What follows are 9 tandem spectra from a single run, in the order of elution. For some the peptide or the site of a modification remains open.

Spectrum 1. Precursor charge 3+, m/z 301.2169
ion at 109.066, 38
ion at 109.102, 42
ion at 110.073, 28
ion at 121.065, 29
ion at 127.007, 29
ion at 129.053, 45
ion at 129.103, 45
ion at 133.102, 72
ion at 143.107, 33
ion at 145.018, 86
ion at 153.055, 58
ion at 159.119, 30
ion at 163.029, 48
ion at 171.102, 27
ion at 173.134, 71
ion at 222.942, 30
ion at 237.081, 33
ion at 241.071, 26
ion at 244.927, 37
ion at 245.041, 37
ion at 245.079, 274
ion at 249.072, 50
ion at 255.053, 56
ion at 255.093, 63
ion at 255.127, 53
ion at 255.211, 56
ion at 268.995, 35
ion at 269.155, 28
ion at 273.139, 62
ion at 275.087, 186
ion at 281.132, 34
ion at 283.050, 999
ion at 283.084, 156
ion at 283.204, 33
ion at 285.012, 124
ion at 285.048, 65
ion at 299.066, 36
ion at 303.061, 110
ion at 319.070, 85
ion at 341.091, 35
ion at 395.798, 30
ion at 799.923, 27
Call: no peptide assigned

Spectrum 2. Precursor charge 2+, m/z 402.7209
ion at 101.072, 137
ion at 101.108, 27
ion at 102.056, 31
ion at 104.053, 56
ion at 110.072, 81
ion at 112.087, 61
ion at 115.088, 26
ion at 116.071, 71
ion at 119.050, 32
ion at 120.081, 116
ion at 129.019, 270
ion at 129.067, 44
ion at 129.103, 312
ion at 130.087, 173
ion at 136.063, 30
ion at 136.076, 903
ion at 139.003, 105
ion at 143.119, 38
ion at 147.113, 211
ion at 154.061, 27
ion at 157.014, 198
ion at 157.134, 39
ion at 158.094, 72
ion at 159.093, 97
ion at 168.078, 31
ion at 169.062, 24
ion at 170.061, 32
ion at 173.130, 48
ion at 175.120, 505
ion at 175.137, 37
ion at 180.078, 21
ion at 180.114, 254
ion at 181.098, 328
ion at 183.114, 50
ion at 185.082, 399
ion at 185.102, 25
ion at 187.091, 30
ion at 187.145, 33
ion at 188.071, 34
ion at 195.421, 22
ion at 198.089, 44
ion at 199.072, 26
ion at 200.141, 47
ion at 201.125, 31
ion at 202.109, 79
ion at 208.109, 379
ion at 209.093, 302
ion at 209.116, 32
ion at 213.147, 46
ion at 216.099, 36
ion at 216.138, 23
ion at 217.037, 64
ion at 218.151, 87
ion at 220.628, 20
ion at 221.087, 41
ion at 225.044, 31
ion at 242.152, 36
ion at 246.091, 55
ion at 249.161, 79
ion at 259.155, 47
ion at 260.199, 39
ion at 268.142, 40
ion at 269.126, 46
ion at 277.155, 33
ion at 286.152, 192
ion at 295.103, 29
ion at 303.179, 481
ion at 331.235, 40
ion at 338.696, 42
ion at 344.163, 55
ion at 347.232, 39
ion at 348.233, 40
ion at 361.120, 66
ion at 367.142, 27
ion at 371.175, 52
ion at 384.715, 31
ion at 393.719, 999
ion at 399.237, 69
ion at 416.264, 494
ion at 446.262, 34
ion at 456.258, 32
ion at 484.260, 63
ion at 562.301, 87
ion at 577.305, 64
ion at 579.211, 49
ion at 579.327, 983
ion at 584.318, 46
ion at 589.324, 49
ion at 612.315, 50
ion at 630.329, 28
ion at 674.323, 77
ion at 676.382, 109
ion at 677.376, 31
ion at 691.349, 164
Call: INMDLAK (0.95)
Matched peaks:
ion	m/z
y1	147.113
y2	218.151
y3	331.235
y4	446.262
y5	577.305
y6	691.349
y1-H2O	129.103
y1-NH3	130.087
y2-NH3	201.125
y6-NH3	674.323
a2	200.141
precursor-H2O^2	393.719
imm K	101.108
imm M	104.053

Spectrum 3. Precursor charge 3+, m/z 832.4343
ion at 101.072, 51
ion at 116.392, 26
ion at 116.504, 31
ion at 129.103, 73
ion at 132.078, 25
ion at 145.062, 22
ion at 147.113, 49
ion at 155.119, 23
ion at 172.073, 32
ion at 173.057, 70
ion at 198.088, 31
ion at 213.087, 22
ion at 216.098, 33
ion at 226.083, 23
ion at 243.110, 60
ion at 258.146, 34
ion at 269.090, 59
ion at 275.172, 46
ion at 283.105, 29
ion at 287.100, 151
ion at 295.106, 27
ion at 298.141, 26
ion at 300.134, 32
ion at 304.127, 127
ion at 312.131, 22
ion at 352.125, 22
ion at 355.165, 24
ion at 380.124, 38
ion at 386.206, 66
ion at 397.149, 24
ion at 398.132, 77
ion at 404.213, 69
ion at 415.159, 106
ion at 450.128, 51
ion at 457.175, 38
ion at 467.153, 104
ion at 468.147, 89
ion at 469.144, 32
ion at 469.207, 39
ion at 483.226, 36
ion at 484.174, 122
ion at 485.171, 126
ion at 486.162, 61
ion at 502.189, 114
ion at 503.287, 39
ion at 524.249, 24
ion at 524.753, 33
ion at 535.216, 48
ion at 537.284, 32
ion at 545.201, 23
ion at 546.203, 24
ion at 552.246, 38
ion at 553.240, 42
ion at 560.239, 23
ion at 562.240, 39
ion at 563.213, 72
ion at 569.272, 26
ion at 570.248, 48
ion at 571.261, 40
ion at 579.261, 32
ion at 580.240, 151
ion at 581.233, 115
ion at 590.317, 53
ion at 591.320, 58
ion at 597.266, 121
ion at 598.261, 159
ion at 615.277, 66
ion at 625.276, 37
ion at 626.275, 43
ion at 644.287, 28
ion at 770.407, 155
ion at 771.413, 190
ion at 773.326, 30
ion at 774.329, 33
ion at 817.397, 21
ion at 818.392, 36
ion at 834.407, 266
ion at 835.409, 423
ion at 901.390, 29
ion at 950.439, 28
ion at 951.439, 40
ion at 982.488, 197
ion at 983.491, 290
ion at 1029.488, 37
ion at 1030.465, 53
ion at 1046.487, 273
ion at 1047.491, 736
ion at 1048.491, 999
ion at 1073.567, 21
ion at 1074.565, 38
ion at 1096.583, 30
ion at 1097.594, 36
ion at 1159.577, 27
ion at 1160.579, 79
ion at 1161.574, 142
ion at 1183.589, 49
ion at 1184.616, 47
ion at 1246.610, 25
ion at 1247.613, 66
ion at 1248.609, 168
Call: unknown

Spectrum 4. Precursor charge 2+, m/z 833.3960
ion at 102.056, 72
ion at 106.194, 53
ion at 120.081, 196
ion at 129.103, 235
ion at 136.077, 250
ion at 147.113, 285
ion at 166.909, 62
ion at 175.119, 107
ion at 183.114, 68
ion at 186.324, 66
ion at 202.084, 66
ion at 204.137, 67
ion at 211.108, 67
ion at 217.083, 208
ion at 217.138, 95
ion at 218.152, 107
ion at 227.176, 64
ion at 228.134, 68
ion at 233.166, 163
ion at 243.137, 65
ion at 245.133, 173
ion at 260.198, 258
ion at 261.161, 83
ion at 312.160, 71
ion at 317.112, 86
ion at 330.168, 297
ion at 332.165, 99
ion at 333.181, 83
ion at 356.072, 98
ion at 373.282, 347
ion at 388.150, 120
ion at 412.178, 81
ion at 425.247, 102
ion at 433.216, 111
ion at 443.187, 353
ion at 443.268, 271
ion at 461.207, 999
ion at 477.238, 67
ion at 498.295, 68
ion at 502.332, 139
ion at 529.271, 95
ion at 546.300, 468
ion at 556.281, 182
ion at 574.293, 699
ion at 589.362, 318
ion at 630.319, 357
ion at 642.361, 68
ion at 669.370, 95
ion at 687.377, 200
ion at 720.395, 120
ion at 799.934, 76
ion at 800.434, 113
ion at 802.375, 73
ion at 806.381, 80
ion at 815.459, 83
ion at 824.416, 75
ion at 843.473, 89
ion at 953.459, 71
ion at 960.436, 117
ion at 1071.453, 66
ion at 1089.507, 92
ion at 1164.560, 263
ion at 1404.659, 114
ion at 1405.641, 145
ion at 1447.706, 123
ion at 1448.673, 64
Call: unknown

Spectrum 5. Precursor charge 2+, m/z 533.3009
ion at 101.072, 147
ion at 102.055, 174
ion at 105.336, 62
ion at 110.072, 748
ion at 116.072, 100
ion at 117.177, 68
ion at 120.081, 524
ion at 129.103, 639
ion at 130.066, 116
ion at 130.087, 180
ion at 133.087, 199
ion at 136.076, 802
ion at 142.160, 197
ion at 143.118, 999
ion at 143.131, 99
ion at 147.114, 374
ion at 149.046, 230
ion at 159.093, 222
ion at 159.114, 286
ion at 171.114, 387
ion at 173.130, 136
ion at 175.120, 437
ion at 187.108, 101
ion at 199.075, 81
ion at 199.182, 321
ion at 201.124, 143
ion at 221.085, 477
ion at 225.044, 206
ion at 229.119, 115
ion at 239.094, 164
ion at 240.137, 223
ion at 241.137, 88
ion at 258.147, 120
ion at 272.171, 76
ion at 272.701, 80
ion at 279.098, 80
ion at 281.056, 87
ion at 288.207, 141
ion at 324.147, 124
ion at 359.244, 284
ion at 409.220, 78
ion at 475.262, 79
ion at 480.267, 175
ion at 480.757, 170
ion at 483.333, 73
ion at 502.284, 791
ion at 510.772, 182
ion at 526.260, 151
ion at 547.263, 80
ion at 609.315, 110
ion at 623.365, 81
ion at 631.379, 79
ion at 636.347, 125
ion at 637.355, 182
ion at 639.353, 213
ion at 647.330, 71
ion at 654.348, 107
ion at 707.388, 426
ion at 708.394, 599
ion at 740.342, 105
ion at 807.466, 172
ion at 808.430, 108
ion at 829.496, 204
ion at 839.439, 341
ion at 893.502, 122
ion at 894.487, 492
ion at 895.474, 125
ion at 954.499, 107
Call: none found

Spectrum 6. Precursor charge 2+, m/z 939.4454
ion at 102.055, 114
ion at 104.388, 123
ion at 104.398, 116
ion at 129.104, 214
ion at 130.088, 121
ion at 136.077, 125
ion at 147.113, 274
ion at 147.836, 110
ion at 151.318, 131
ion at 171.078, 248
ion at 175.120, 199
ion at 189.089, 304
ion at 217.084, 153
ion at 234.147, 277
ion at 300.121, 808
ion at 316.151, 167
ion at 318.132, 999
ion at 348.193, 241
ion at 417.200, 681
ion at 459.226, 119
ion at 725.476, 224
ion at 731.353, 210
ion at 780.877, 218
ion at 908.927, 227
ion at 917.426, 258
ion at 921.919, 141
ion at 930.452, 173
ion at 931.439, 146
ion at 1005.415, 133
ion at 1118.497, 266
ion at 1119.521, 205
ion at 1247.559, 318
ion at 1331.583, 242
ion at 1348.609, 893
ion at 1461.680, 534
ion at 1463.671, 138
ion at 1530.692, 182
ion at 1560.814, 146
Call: no confident match

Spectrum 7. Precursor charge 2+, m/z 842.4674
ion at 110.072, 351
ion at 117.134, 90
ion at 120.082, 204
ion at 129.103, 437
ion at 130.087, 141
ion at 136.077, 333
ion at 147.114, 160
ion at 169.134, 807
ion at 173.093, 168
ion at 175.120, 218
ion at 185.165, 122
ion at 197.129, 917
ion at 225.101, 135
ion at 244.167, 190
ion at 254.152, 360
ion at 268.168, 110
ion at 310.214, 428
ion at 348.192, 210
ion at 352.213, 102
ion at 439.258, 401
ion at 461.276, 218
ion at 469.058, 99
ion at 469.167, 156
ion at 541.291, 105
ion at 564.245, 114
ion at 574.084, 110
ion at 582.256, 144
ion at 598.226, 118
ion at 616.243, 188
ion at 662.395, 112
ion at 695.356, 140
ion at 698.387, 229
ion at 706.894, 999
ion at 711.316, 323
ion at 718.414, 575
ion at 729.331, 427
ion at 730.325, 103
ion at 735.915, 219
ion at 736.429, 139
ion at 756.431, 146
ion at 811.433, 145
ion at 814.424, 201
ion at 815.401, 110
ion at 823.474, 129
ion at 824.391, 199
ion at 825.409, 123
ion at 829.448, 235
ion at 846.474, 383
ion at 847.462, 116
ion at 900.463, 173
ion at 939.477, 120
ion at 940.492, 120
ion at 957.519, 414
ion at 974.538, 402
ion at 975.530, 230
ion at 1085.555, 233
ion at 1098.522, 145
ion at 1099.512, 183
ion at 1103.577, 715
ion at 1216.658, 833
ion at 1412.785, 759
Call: unidentified

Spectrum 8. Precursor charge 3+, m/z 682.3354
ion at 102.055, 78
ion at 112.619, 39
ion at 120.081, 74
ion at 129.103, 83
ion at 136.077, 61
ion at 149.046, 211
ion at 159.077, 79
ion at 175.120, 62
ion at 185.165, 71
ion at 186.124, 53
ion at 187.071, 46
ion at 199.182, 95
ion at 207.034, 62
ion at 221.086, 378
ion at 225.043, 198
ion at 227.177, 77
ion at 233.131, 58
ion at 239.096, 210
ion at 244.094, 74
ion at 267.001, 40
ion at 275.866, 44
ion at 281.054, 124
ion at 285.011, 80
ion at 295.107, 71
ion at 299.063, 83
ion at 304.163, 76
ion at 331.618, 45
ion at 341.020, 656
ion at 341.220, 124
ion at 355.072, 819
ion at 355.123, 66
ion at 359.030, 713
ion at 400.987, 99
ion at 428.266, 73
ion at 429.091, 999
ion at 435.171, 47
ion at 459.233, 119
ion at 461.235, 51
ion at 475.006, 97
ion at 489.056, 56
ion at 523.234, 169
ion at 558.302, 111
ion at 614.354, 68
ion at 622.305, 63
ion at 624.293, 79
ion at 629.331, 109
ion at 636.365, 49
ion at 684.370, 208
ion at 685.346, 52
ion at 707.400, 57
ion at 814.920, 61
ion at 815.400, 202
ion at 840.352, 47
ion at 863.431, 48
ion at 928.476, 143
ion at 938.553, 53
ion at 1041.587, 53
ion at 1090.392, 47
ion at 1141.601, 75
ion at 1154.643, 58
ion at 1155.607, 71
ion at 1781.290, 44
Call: unknown

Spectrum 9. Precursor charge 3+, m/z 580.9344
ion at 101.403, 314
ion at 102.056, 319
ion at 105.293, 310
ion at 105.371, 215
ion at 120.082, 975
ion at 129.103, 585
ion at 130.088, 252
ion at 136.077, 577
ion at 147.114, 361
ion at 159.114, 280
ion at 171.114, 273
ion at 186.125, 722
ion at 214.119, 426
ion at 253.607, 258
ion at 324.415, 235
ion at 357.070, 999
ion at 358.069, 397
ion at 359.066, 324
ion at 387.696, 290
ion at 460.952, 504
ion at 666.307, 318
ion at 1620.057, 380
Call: no confident match

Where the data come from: The sample comes from Saccharomyces cerevisiae. Recorded for this sample: material: mitochondria; genotype: fmp40 deletion; method: Orbitrap Exploris 480, DDA positive mode. Protease for the digest: trypsin. Fragmentation technique: HCD.